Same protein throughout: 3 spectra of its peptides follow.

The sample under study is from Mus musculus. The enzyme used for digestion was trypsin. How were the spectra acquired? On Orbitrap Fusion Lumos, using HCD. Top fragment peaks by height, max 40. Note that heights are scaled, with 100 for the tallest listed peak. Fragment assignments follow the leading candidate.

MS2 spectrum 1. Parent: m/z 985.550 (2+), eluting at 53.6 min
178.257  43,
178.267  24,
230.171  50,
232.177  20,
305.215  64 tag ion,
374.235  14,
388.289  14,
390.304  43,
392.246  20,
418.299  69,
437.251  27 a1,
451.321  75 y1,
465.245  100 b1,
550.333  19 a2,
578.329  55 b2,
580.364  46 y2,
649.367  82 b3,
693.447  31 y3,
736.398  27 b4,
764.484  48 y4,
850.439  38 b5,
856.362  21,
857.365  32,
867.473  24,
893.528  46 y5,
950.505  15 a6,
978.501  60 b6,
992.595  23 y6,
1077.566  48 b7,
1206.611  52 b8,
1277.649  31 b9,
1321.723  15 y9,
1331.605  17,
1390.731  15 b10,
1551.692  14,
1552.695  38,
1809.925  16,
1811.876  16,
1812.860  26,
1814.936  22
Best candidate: [TMTpro]-C[Carbamidomethyl]IASNQVEALEK[TMTpro] [very strong, 99%]

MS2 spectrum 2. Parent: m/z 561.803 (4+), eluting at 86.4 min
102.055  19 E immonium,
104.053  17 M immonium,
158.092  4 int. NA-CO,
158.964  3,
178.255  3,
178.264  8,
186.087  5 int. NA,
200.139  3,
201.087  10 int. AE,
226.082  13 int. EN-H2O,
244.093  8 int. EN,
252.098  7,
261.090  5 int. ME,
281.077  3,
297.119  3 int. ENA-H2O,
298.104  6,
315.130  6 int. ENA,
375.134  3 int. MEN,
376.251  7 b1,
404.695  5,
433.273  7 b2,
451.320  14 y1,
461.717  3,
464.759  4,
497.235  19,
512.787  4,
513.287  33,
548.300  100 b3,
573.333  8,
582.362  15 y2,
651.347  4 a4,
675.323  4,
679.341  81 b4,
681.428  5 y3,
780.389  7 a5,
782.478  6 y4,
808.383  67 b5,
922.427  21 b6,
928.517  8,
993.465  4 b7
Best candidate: [TMTpro]-AGDMENAENILTVMK[TMTpro] [very strong, 99%]

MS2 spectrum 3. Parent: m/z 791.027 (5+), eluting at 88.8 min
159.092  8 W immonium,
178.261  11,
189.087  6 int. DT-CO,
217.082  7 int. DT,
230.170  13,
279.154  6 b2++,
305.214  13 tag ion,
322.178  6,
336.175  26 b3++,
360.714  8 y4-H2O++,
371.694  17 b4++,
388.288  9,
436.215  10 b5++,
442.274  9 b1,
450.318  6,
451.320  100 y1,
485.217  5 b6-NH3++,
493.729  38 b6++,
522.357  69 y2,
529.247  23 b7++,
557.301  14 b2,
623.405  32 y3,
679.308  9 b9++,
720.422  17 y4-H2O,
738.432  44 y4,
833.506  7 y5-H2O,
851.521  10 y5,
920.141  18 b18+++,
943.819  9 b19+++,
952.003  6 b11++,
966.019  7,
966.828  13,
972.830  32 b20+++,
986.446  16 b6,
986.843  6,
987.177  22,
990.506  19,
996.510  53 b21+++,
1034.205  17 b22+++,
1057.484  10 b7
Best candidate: [TMTpro]-HDNAEDAWNLK[TMTpro]QEVDRLDASAILDTAK[TMTpro] [very strong, 99%]

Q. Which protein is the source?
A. Leucine-rich PPR motif-containing protein, mitochondrial (Lrpprc, Q6PB66).

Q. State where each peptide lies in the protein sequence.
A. AGDMENAENILTVMK (244-258), HDNAEDAWNLKQEVDRLDASAILDTAK (723-749), CIASNQVEALEK (929-940).

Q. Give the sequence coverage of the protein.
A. The sequence coverage is 54 of 1392 residues, equal to 4%.